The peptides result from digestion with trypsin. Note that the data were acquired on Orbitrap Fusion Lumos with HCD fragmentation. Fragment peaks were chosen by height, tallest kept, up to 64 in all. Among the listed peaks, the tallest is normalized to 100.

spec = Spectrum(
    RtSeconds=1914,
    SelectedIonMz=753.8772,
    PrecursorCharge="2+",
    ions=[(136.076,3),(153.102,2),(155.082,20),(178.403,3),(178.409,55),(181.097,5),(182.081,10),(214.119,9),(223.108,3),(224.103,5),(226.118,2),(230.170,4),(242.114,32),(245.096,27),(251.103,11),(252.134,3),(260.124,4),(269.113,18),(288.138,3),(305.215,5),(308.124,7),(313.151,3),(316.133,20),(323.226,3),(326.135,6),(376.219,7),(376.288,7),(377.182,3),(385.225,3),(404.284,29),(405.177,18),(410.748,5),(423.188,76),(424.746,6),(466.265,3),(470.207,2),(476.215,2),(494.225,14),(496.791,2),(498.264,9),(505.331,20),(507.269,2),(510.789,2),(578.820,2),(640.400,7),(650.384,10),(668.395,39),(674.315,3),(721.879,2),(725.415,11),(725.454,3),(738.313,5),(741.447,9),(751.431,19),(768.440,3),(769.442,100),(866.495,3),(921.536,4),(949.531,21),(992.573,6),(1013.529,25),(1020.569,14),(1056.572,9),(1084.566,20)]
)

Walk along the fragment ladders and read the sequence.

The precursor sits at m/z 753.8772 with charge 2+, so the neutral mass is 1505.740 Da.

y ladder as read from the C-terminus, with water plus a proton (19.018) as the base:
y1 182.081: +163.063 = Y
y2 269.113: +87.032 = S
y3 326.135: +57.022 = G
y4 423.188: +97.053 = P
y5 494.225: +71.037 = A
y7 738.313: +244.088 = a mass that would fit D + E, or M(+15.99) + P
What remains between the final y ion and the whole peptide (MH+)? 768.43 = a gap that this step does not resolve

b series from the N-terminal end, starting value H+ (1.007):
b1 404.284: +403.277 = V with the terminal +304.21
b2 505.331: +101.047 = T
b3 668.395: +163.064 = Y
b4 769.442: +101.047 = T
b5 866.495: +97.053 = P
b6 1013.529: +147.034 = M(+15.99)
b7 1084.566: +71.037 = A

Answer: the peptide is [TMTpro]-VTYTPM[Oxidation]APGSY, with calculated mass 1505.740 Da.

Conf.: 99%
What each peak is:
182.081,y1 +Y
269.113,y2 +S
326.135,y3 +G
423.188,y4 +P
494.225,y5 +A
738.313,y7 +PM[Oxidation]
404.284,b1 +[TMTpro]-V
505.331,b2 +T
668.395,b3 +Y
769.442,b4 +T
866.495,b5 +P
1013.529,b6 +M[Oxidation]
1084.566,b7 +A
251.103,y2-18
308.124,y3-18
405.177,y4-18
476.215,y5-18
674.315,y7-64
650.384,b3-18
751.431,b4-18
949.531,b6-64
1020.569,b7-64
376.288,a1
640.400,a3
741.447,a4
1056.572,a7
721.879,parent-64^2+
155.082,PG internal
224.103,PGS-18 internal
226.118,APG internal
242.114,PGS internal
245.096,PM[Oxidation] internal
313.151,APGS internal
316.133,PM[Oxidation]A internal
470.207,PM[Oxidation]APG internal
136.076,Imm-Y
305.215,cleaved tag